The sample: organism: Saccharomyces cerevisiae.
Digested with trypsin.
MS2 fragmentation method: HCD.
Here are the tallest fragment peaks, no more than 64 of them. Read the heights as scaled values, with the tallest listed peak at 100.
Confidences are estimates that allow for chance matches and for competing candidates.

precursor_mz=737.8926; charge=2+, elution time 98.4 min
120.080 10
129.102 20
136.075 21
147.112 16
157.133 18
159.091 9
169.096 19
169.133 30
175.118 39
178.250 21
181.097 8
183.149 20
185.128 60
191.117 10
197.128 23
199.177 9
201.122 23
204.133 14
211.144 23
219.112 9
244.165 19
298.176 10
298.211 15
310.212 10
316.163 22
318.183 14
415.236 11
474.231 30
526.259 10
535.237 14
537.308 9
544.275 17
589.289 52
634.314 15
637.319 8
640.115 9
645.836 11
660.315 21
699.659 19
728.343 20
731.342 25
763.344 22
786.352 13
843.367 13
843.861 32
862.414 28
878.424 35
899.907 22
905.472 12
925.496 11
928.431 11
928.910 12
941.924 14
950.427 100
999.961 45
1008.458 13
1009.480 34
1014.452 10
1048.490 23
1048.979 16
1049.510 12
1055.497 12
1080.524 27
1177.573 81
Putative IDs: {"IALPAFVEVSEDGK": "confident"}
Modified residues: none
Chemical formula: C67H107N15O22
Monoisotopic mass: 1473.7715 Da
Error: -0.6 ppm
Backbone bonds with an ion: 9 of 13
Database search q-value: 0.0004
Stretches of unproven order: I1-A2, E8-V9, S10-D12
Marked peaks:
mz,ion
120.08,imm(F)
129.10,y1-H2O
147.11,y1
157.13,a2
185.13,b2
204.13,y2
298.21,b3
316.16,int. PAF
415.24,int. PAFV
535.24,y5
544.28,int. PAFVE
589.29,y11^2
637.32,y12-NH3^2
645.84,y12^2
763.34,y7
862.41,y8
1009.48,y9
1080.52,y10
1177.57,y11